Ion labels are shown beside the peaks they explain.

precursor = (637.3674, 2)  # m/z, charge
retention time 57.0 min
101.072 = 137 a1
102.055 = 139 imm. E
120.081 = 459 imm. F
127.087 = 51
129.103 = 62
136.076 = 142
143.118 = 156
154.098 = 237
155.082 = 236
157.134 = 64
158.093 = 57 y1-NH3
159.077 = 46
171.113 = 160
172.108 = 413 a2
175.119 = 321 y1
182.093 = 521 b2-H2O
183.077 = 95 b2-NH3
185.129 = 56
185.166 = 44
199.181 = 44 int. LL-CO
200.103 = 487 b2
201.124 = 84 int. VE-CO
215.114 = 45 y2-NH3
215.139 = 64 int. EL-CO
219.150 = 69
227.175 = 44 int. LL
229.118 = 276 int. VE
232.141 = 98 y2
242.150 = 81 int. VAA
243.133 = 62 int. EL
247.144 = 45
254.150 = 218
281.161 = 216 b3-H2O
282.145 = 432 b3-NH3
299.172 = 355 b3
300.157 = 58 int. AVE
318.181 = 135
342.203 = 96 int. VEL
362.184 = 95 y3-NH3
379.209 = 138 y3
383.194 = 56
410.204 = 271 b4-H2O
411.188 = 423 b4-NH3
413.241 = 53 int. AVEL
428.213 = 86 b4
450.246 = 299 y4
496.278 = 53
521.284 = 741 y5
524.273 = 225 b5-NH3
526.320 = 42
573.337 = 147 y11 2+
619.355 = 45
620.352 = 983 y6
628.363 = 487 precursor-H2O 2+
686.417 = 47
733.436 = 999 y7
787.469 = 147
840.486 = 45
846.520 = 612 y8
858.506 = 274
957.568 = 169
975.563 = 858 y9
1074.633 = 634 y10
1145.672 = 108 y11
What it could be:
* QAVELLVAAFGR (99%)
Calculated monoisotopic mass: 1272.7190 Da
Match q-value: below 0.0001
Source protein: site-specific DNA-methyltransferase (adenine-specific) (FRAAL0249, Q0RU18)
Residues: 320-331
Species: Frankia alni
Precursor neutral mass: 1272.720 Da
Stretches of unproven order: none
Another precursor seems to contribute: GLFVATIGEIVR, charge 2, m/z 637.88; its peaks: b2 171.113, b3 318.181, y6 686.417, y7 787.469, y8 858.506, y9 957.568

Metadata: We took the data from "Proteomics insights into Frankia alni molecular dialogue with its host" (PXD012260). Sample source (organism): Frankia alni ACN14a. Sample conditions: strain: ACN14a. The protease used was trypsin. Instrument for these spectra: Q Exactive.